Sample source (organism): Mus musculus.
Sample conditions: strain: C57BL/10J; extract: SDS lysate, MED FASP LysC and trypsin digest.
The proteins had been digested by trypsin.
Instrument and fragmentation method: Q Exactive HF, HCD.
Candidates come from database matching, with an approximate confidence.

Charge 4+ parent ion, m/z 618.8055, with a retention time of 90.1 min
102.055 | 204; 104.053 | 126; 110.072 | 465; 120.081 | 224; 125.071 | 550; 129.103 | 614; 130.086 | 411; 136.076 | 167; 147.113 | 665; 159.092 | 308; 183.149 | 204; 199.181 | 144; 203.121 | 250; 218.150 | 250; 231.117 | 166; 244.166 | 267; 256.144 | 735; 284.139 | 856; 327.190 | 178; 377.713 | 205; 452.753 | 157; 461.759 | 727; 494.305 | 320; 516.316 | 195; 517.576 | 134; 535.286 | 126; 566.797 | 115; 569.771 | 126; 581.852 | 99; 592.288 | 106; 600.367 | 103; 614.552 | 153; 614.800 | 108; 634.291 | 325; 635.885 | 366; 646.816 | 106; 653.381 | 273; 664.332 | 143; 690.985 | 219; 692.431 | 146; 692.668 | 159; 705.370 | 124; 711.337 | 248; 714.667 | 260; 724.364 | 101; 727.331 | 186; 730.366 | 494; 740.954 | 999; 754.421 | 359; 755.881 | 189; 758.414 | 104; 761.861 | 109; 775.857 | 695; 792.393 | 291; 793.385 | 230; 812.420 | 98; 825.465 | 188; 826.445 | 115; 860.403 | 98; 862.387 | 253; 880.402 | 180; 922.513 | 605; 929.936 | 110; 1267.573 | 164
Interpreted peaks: 147.113 is y1+, 218.150 is y2+, 516.316 is y5+, 653.381 is y6+, 327.190 is y6++, 754.421 is y7+, 377.713 is y7++, 825.465 is y8+, 922.513 is y9+, 461.759 is y9++, 860.403 is y16++, 692.668 is y19+++, 730.366 is y20+++, 792.393 is y21+++, 284.139 is b2+, 566.797 is b9++, 646.816 is b11++, 711.337 is b12++, 775.857 is b13++, 517.576 is b13+++, 690.985 is b18+++, 714.667 is b19+++, 129.103 is y1-H2O+, 130.086 is y1-NH3+, 452.753 is y9-H2O++, 929.936 is y17-NH3++, 256.144 is a2+, 614.552 is precursor-NH3++++, 592.288 is internal-PATHNA, 102.055 is Imm-E, 110.072 is Imm-H, 159.092 is Imm-W, 614.800 is precursor-NH3++++ isotope
Peptide matches:
1. PWLEARIHEGCEEPATHNALAK (probable, 90%)
Modified residues: none | Chemical formula: C108H166N32O33S | Mass error: -3.5 ppm | Explained intensity: 61% | Cleavages seen: 16 of 21 | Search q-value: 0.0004 | Precursor neutral mass: 2471.193 Da | Order not fixed by the main ion series: E4-R6, I7-E9, G10-C11